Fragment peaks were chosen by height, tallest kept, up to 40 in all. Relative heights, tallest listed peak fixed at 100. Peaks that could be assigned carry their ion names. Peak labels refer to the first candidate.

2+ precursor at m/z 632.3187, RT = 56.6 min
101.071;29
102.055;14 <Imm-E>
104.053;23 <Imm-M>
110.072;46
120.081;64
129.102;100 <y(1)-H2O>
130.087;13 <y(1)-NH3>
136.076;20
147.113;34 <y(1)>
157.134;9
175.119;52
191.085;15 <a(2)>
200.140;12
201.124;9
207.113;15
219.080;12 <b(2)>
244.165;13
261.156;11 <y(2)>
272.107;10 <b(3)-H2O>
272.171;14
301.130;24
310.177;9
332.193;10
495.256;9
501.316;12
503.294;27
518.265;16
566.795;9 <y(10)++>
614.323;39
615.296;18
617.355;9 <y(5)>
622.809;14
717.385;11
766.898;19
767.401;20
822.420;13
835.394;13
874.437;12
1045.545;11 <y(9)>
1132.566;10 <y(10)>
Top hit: MSAEDIEKVNK (0.99)
Chemical formula: C52H90N14O20S
Calculated monoisotopic mass: 1262.6177 Da
Precursor mass error: +4.1 ppm
Matched intensity: 33%
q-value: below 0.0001
Neutral mass: 1262.623 Da
Residues the ladder does not order: A3-I6, E7-V9

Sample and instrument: Organisms in this study: Homo sapiens and Mus musculus. The peptides come from proteins digested with trypsin. Source instrument: Q Exactive.